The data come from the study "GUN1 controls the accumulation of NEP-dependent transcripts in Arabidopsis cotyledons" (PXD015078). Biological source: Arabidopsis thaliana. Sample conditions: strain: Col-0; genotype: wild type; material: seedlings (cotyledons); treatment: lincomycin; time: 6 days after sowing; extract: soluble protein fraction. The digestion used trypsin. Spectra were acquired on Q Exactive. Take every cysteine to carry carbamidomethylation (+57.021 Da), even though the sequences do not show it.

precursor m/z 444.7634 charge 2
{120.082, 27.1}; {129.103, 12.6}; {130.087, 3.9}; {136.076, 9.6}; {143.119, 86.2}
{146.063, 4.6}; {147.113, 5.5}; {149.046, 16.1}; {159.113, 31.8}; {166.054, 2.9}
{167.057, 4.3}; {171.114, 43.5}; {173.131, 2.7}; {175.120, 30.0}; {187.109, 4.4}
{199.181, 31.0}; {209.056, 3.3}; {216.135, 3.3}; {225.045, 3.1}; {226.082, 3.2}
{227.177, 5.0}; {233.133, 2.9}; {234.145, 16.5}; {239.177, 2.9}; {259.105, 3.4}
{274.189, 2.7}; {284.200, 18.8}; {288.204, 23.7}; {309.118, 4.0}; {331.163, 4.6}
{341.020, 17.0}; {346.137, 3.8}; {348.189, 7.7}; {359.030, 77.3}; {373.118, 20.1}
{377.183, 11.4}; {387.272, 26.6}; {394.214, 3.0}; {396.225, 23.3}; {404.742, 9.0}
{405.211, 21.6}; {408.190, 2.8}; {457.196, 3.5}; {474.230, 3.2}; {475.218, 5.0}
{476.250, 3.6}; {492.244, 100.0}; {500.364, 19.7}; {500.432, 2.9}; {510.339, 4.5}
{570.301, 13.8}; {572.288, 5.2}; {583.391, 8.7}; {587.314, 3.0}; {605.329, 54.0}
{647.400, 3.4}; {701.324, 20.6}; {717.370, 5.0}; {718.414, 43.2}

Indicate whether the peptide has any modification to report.
The answer is no.

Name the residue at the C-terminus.
The residue is lysine (K).

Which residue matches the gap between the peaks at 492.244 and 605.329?
The two peaks differ by 113.085; this matches leucine or isoleucine (L/I), residue mass 113.084.

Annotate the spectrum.
492.244 = y(5) | 143.119 = a(2) | 605.329 = y(6) | 171.114 = b(2) | 718.414 = y(7) | 199.181 = int(IL-CO) | 405.211 = y(4) | 284.200 = b(3) | 234.145 = y(2) | 129.103 = y(1)-H2O | 348.189 = y(3) | 147.113 = y(1) | 475.218 = y(5)-NH3 | 227.177 = int(IL) | 331.163 = y(3)-NH3 | 130.087 = y(1)-NH3 | 346.137 = int(SGNS) | 259.105 = int(SGN) | 216.135 = y(2)-H2O | 474.230 = y(5)-H2O | 587.314 = y(6)-H2O

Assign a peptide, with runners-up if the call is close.
- GILISGNSK: 99%

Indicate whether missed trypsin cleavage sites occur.
No site was missed.

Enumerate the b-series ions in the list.
b2 and b3.

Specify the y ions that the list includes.
y1, y2, y3, y4, y5, y6 and y7.